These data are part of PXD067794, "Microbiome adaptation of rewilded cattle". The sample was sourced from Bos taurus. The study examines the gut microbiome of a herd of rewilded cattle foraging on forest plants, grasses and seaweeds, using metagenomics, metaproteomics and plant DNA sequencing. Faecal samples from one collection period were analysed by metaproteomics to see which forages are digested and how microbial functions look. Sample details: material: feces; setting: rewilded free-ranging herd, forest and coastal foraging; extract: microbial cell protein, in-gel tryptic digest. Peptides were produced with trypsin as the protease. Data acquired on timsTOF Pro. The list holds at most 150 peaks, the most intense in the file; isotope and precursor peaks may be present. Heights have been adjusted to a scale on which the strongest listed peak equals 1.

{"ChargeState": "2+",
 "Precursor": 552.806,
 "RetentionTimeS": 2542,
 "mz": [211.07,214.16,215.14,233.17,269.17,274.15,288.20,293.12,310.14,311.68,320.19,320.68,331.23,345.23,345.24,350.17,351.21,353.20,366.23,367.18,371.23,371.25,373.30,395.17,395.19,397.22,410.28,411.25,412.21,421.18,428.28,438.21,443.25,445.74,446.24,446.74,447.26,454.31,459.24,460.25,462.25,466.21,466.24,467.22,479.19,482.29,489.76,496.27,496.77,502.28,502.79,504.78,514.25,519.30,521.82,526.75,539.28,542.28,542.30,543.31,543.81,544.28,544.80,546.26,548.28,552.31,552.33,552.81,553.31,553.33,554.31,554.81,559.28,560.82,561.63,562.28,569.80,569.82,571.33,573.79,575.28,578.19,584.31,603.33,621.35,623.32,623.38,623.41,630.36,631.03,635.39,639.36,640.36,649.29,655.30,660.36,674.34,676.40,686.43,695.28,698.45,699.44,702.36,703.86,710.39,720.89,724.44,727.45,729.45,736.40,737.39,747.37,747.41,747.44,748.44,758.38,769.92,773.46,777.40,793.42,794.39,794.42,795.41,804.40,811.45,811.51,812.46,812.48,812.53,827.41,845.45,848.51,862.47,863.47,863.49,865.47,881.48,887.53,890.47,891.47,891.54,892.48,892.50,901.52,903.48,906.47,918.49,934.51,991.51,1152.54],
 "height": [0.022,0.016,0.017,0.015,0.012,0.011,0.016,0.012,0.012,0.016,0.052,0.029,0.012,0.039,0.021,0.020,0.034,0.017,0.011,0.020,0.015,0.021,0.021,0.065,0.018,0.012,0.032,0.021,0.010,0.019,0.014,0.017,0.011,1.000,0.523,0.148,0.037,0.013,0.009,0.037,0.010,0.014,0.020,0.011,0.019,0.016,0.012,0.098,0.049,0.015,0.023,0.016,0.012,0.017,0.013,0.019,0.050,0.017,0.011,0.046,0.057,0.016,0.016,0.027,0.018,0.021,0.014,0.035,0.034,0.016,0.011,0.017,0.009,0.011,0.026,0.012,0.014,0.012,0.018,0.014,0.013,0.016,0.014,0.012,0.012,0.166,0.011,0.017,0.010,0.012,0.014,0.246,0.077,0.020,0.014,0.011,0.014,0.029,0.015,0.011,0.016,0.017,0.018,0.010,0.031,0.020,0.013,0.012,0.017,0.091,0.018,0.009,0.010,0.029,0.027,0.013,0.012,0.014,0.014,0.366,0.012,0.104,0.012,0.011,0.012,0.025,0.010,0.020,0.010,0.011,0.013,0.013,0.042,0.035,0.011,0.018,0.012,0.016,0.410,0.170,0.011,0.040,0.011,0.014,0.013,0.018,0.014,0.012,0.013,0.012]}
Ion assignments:
445.74: y8 2+
446.24: y8 2+ isotope
890.47: y8
793.42: y7
891.47: y8 isotope
623.32: y5
446.74: y8 2+ 2nd isotope
794.42: y7 isotope
496.27: y9 2+
736.40: y6
543.81: prec-H2O 2+
496.77: y9 2+ isotope
892.48: y8 2nd isotope
345.23: y3
460.25: y4
552.81: prec 2+
553.31: prec 2+ isotope
546.26: internal-PGLYD
215.14: b2
991.51: y9
Candidate: LTPGLYDLGR [0.99]
Share of listed intensity explained: 58%
Bond coverage: 7 of 9
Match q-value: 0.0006
Order taken from the database: L8-R10